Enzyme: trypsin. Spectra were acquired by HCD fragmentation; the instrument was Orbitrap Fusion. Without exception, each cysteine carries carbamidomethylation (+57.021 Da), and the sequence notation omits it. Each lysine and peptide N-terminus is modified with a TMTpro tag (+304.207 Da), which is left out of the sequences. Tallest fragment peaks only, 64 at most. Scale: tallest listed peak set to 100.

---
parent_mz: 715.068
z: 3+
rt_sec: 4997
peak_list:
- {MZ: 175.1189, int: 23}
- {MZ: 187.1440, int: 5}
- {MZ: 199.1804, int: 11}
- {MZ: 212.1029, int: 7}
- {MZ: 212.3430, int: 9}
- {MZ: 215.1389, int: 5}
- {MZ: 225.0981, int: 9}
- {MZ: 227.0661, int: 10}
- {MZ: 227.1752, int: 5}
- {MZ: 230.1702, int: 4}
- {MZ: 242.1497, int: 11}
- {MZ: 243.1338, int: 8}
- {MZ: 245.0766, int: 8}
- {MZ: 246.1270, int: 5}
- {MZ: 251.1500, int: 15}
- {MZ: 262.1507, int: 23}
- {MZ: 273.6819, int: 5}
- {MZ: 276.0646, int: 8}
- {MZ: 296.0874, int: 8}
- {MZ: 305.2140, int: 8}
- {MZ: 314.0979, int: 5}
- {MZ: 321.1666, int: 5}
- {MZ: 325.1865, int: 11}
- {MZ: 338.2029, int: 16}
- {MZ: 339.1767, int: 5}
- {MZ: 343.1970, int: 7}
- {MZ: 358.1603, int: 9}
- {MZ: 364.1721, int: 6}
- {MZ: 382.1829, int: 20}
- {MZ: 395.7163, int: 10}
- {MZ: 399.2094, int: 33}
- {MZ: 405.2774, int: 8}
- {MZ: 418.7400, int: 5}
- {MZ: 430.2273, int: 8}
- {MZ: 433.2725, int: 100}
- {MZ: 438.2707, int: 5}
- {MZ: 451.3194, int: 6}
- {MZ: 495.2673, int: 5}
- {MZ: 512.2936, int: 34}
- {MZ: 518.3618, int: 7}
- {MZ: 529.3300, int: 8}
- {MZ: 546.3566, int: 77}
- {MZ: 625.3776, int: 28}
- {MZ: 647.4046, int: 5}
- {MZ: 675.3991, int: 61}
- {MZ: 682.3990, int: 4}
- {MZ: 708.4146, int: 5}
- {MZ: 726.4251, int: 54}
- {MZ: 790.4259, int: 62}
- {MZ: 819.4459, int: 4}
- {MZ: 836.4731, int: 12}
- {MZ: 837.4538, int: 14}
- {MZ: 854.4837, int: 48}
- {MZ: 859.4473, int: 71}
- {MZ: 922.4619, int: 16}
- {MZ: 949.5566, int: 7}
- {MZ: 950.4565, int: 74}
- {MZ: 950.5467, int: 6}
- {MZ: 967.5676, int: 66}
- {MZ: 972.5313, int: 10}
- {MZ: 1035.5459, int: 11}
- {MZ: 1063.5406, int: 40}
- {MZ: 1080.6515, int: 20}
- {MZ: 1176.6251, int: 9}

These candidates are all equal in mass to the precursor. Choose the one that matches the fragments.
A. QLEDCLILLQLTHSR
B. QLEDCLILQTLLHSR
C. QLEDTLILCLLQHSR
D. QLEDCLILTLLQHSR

Select B (QLEDCLILQTLLHSR).

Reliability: 99%
Fragment ions:
y(1)	175.1189
internal-TL-CO	187.1440
internal-LI-CO	199.1804
internal-TL	215.1389
internal-HS	225.0981
internal-ED-H2O	227.0661
internal-LI	227.1752
internal-LQ	242.1497
internal-LE	243.1338
internal-ED	245.0766
internal-LH	251.1500
y(2)	262.1507
internal-DC	276.0646
intact tag	305.2140
internal-LQT-H2O	325.1865
internal-LQT	343.1970
internal-LED	358.1603
y(3)-NH3	382.1829
y(3)	399.2094
a(1)	405.2774
y(7)-H2O(2+)	418.7400
b(1)	433.2725
y(4)-NH3	495.2673
y(4)	512.2936
a(2)	518.3618
b(2)-NH3	529.3300
b(2)	546.3566
y(5)	625.3776
a(3)	647.4046
b(3)	675.3991
y(6)-H2O	708.4146
y(6)	726.4251
b(4)	790.4259
y(7)-H2O	836.4731
y(7)-NH3	837.4538
y(7)	854.4837
a(5)	922.4619
y(8)-H2O	949.5566
b(5)	950.4565
y(8)-NH3	950.5467
y(8)	967.5676
a(6)	1035.5459
b(6)	1063.5406
y(9)	1080.6515
b(7)	1176.6251